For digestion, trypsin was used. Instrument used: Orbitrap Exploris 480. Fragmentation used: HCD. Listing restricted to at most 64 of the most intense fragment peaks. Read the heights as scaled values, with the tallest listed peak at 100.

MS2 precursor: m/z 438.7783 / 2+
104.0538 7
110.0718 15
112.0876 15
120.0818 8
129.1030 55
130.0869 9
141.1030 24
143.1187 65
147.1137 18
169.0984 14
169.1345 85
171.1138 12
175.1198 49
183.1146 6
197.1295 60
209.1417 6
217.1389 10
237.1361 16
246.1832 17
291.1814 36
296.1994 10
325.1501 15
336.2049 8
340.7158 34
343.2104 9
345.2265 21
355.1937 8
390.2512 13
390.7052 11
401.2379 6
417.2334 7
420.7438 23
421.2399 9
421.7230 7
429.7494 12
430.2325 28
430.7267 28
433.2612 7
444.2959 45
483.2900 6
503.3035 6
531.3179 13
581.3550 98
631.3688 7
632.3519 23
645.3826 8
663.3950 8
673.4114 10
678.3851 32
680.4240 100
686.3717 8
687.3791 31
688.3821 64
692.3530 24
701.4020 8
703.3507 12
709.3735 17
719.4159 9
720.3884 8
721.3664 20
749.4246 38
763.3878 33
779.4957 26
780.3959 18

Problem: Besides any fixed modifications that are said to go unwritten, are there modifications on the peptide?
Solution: Negative.

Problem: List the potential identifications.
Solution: PVVHVVAR
How sure: confident

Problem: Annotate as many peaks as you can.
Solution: 175.1198 y1, 345.2265 y3, 444.2959 y4, 581.3550 y5, 291.1814 y5^2+, 680.4240 y6, 340.7158 y6^2+, 779.4957 y7, 390.2512 y7^2+, 197.1295 b2, 296.1994 b3, 433.2612 b4, 663.3950 y6-NH3, 169.1345 a2, 143.1187 internal VA-CO, 171.1138 internal VA, 209.1417 internal VH-CO, 237.1361 internal VH, 336.2049 internal VVH, 110.0718 imm H, 112.0876 imm R-NH3

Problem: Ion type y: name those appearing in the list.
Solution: y1, y3, y4, y5, y6 and y7.

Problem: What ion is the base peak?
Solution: m/z 680.4240 is assigned as y6, that is, the last 6 residues (VHVVAR), charge 1+.

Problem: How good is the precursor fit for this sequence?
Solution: Computed m/z 438.7743, giving +9.0 ppm error.

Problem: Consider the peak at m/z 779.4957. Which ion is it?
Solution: The ion y7 gives the peak at m/z 779.4957; it corresponds to the last 7 residues (VVHVVAR), charge 1+.